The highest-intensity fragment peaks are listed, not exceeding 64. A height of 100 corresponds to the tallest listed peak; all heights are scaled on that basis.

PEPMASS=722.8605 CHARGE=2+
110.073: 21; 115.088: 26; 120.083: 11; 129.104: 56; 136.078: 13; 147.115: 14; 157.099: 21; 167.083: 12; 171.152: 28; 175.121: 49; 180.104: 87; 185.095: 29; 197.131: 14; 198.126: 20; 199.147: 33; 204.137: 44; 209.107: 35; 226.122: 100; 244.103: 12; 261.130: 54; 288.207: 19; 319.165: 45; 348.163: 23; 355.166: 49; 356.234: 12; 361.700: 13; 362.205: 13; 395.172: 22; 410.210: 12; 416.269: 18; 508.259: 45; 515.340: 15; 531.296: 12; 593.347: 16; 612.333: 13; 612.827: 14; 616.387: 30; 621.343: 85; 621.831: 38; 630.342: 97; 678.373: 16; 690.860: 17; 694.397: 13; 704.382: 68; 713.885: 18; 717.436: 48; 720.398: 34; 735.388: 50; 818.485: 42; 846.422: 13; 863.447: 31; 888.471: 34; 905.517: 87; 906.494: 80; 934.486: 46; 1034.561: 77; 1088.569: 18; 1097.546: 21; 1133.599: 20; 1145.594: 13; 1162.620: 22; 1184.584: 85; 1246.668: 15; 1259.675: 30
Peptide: IM(+15.99)SYAQGFDQLR
Chance of being right: 99%
Elemental formula: C63H97N17O20S; Calculated monoisotopic mass: 1443.6816 Da; Mass error: +17.2 ppm; Bond coverage: 9 of 11; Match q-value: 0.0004; Stretches of unproven order: I1-M2, G7-F8
Explained peaks: immonium F 120.083, immonium Y 136.078, y1 175.121, b2-CH4SO 197.131, b2 261.130, y2 288.207, b3 348.163, y3 416.269, y4 531.296, p-CH4SO²⁺ 690.860, y6 735.388, y7-NH3 846.422, y7 863.447, y8 934.486, y9 1097.546, y10 1184.584

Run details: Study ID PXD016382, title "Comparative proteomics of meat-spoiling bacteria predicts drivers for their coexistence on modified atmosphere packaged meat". Experimental condition: material: bacterial cells; medium: meat simulation medium; time: exponential growth phase. The proteins had been digested by trypsin. The measurements used Q Exactive HF-X as the mass spectrometer and HCD for fragmentation.